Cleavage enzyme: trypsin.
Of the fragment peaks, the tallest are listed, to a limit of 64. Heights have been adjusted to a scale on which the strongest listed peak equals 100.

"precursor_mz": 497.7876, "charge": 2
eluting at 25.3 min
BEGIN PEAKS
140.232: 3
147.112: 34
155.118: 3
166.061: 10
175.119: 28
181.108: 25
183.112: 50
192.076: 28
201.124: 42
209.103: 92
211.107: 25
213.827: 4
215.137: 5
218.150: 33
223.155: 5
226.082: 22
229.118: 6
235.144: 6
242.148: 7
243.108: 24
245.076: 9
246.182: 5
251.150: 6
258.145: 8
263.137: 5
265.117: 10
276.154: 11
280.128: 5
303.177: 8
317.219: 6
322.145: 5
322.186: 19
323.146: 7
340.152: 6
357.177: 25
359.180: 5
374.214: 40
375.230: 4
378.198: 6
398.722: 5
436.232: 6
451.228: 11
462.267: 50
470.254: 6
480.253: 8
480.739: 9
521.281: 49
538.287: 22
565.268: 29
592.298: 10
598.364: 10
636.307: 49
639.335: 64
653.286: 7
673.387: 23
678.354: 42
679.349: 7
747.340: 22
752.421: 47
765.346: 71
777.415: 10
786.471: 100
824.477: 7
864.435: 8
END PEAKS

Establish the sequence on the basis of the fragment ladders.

Neutral precursor mass: 993.561 Da, from m/z 497.7876 at charge 2+.

In the y series, reading runs from the C-terminus and begins at water plus a proton (19.018):
y1 147.112: +128.094 = K
y2 218.150: +71.038 = A
y3 317.219: +99.069 = V
y 673.387: +356.168 = an unassigned stretch
y 786.471: +113.084 = L/I
Spacing between the final y ion and MH+: 208.10 = a gap consistent with A + H

b-ion ladder, read starting at the N-terminus, from a single proton (1.007):
b2 209.103: +208.096 = a gap consistent with A + H
b3 322.186: +113.083 = L/I
b4 451.228: +129.042 = E
b5 565.268: +114.040 = N
b6 678.354: +113.086 = L/I
b7 777.415: +99.061 = V
(MH+ - H2O) less the final b ion: 199.14 = a gap consistent with A + K

Combined: <208.096>LENLVAK. These steps give only the mass of each gap. L is written for L/I.

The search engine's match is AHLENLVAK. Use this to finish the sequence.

208.096 Da is AH, whose residues add up to 208.096.
The peptide's calculated mass is 993.561 Da.

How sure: secure, 99%
Fragment ions: 147.11 -> y(1); 181.11 -> a(2); 201.12 -> y(2)-NH3; 209.10 -> b(2); 218.15 -> y(2); 317.22 -> y(3); 322.19 -> b(3); 357.18 -> int. LEN; 451.23 -> b(4); 462.27 -> y(8)++; 565.27 -> b(5); 673.39 -> y(6); 678.35 -> b(6); 777.42 -> b(7); 786.47 -> y(7)